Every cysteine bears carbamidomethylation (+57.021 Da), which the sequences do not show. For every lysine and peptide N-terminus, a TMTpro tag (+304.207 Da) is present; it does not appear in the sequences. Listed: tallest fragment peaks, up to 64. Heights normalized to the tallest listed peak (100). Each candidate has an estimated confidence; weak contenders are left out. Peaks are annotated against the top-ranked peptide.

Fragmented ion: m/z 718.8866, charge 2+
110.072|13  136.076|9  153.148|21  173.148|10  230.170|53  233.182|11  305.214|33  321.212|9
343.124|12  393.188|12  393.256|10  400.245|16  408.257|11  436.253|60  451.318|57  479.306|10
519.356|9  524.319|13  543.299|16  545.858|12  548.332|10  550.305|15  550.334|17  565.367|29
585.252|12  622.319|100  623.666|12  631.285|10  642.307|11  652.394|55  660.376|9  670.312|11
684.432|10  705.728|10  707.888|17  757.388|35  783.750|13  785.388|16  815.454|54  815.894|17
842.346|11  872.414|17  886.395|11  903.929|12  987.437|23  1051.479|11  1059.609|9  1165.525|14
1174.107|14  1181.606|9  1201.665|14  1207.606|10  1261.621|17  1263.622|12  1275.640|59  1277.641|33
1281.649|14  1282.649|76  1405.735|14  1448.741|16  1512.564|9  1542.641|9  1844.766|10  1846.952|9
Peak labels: 451.318 [y1 +K]; 565.367 [y2 +N]; 652.394 [y3 +S]; 815.454 [y4 +Y]; 436.253 [b1 +M]; 622.319 [b3 +AD]; 785.388 [b4 +Y]; 872.414 [b5 +S]; 548.332 [y2-NH3]; 408.257 [a1]; 479.306 [a2]; 757.388 [a4]; 136.076 [immonium Y]; 305.214 [whole tag]
Candidates: {"MADYSNK": "98%"}
Chemical formula: C50[13C]14H103N11[15N]4O19S
Mass error: -2.8 ppm
Cleavages seen: 5 of 6
Protein's organism: Homo sapiens

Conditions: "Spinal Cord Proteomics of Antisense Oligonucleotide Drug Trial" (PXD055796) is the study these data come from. Source organism: Homo sapiens. The sample: run type: fraction series; material: spinal cord tissue; extract: high-pH reversed-phase peptide fraction; fraction: 86. Digest: trypsin. MS2 spectra: HCD, acquired on Orbitrap Astral.